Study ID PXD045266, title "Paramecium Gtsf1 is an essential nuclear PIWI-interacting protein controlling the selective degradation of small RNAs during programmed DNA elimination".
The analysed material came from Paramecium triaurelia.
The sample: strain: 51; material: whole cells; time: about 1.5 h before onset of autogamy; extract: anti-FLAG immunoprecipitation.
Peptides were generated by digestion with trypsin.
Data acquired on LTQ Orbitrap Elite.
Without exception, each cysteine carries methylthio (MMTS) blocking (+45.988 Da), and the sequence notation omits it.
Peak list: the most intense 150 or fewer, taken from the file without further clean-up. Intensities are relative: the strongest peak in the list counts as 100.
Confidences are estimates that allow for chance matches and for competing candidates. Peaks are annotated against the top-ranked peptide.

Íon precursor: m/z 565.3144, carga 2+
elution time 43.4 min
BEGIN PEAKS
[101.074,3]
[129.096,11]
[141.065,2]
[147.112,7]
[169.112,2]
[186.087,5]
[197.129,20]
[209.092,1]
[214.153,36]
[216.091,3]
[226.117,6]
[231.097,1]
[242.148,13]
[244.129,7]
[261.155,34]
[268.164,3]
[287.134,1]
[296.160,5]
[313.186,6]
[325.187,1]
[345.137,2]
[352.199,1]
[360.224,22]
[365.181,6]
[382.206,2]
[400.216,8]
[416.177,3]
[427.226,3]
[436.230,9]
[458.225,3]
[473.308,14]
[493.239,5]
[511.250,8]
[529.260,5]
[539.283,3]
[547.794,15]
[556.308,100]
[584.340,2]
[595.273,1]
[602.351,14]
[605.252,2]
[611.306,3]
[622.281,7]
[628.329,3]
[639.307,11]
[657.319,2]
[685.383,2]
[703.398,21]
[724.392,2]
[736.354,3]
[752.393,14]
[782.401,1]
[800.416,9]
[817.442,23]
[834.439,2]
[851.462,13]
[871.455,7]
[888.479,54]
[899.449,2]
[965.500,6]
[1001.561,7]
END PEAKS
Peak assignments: 556.308: precursor-H2O^2, 888.479: y(8), 214.153: a(2), 261.155: y(2), 817.442: y(7), 360.224: y(3), 703.398: y(6), 752.393: b(7)-H2O, 473.308: y(4), 602.351: y(5), 242.148: b(2), 851.462: b(8)-H2O, 639.307: b(6)-H2O, 436.230: y(8)-NH3^2, 800.416: y(7)-NH3, 400.216: y(7)-H2O^2, 511.250: b(5)-NH3, 244.129: y(2)-NH3, 147.112: y(1), 1001.561: y(9), 871.455: y(8)-NH3, 965.500: b(9)-H2O, 313.186: b(3), 296.160: b(3)-NH3, 186.087: int AN, 416.177: int ANTE, 427.226: b(4), 458.225: int NTEI, 345.137: int NTE, 685.383: y(6)-H2O, 584.340: y(5)-H2O, 657.319: b(6), 287.134: int ANT, 231.097: int TE, 352.199: y(6)^2
Assignment: QLANTEIVNK, 99%
Mods: none | Molecular formula: C48H84N14O17 | Precursor mass error: +0.3 ppm | Intensity explained: 81% | Bond coverage: 9 of 9 | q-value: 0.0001 | Protein match: Uncharacterized protein (PSON_ATCC_30995.1.T0880154, A0A8S1PVU4) | Neutral mass: 1128.614 Da | Order taken from the database: none